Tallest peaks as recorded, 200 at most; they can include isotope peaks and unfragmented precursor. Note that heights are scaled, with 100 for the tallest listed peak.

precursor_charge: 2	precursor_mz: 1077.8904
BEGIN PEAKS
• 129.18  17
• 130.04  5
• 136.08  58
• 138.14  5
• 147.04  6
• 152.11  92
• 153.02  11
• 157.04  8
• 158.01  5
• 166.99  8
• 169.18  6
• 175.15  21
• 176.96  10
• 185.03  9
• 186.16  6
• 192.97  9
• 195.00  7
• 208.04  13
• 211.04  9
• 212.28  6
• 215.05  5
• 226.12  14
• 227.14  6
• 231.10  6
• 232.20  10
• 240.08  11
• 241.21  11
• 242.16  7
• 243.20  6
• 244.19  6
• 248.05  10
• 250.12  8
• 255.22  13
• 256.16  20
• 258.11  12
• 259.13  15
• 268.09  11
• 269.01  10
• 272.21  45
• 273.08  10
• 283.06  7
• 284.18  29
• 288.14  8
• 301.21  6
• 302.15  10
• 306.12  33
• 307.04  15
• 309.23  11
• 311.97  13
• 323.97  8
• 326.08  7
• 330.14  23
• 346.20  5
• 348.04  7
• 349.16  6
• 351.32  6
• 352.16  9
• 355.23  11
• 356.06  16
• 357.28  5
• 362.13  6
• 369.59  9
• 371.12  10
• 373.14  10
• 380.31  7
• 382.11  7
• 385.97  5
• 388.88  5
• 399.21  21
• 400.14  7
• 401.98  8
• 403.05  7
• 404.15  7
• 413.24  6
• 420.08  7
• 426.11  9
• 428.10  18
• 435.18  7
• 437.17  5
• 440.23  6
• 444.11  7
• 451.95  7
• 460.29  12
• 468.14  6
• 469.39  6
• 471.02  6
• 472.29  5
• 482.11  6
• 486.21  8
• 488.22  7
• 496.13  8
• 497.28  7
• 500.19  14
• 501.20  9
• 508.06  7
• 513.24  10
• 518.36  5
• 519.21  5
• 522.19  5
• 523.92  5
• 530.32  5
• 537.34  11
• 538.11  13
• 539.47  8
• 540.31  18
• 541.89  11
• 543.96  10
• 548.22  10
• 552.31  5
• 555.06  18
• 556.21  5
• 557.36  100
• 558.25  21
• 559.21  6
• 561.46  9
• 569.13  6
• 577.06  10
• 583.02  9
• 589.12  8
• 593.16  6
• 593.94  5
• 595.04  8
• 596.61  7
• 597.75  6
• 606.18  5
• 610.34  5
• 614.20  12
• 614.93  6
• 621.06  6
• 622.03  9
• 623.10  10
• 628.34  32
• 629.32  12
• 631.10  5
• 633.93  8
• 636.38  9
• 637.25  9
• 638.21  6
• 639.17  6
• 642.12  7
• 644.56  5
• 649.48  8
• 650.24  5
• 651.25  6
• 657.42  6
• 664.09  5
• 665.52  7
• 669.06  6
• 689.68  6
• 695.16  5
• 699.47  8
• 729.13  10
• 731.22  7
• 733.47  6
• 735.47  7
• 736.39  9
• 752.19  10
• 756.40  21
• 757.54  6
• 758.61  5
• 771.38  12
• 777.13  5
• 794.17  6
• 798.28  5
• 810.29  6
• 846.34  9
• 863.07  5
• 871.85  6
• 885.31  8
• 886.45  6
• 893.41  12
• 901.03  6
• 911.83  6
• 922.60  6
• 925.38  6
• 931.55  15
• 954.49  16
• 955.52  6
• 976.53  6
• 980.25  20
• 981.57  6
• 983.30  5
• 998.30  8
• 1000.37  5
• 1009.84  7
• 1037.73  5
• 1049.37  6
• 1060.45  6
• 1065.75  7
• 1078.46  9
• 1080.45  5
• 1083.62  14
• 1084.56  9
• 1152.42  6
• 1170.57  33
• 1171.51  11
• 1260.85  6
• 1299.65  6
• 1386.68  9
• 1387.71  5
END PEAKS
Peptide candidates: {"S[+79.9663]DVDSSSESES[+79.9663]EGAAPSTPR": "tentative, 40%", "SDVDS[+79.9663]SSESES[+79.9663]EGAAPSTPR": "doubtful, 20%", "SDVDSS[+79.9663]SESES[+79.9663]EGAAPSTPR": "doubtful, 15%", "SDVDSSS[+79.9663]ESES[+79.9663]EGAAPSTPR": "doubtful, 5%"}
Too few site-determining ions to place the modification firmly.
Protein's organism: Mus musculus
Annotated peaks for the leading candidate: y1 (175.15) | b2-H3PO4 (185.03) | y2-NH3 (255.22) | y2 (272.21) | b2 (283.06) | b3-H3PO4 (284.18) | y3-H2O (355.23) | y3 (373.14) | b3 (382.11) | b4-H3PO4 (399.21) | b4-H3PO4 isotope (400.14) | y4 (460.29) | b5-H3PO4 (486.21) | y5-NH3 (540.31) | y5 (557.36) | y5 isotope (558.25) | y6-H2O (610.34) | y6 (628.34) | y6 isotope (629.32) | y7 or y13++ (699.47) | y8 (756.40) | y8 isotope (757.54) | y10-H3PO4 (954.49) | y10-H3PO4 isotope (955.52) | y11-H3PO4 (1083.62) | y11-H3PO4 isotope (1084.56) | y12-H3PO4 (1170.57) | y12-H3PO4 isotope (1171.51) | y13-H3PO4 (1299.65) | y14-H3PO4 (1386.68) | y14-H3PO4 isotope (1387.71)

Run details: Sample species: Mus musculus. Which instrument? Orbitrap Fusion Lumos. Fragment masses are of low resolution, good to about 0.5 m/z.